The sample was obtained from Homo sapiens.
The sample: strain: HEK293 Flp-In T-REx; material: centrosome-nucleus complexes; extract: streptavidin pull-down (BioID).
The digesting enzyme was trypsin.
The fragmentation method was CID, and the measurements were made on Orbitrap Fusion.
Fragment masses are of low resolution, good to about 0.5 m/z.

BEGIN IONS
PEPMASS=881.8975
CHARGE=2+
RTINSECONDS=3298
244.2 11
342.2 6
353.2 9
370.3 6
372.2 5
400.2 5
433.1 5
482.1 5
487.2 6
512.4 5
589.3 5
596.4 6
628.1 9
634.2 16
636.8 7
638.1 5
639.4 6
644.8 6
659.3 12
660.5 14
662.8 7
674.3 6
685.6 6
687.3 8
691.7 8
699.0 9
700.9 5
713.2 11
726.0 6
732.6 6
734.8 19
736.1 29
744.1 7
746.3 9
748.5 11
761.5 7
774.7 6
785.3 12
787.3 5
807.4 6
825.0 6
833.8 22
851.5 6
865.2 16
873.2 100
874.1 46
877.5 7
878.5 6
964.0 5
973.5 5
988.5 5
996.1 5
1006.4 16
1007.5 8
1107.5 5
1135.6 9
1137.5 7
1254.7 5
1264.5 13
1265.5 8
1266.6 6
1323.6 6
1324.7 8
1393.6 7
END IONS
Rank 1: QQLEEEEENFSRPQ (99%)
Modifications: none
Explained intensity: 39%
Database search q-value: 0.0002
From protein: DnaJ homolog subfamily C member 21 (DNAJC21, Q5F1R6)
Residues: 347-360
Measured neutral mass: 1761.780 Da
Cleavage: one end was not made by the enzyme
Residues whose order the peaks leave open: Q1-L3, P13-Q14
Assignments: y2 at 244.2, y3 at 400.2, y4 at 487.2, y5 at 634.2, y6 at 748.5, y7 at 877.5, y8 at 1006.4, y9 at 1135.6, y10 at 1264.5, y11 at 1393.6, b3 at 370.3, b5 at 628.1, y8-H2O at 988.5, b3-NH3 at 353.2, b4-NH3 at 482.1, a3 at 342.2, precursor-H2O^2 at 873.2, y8 13C at 1007.5, y10 13C at 1265.5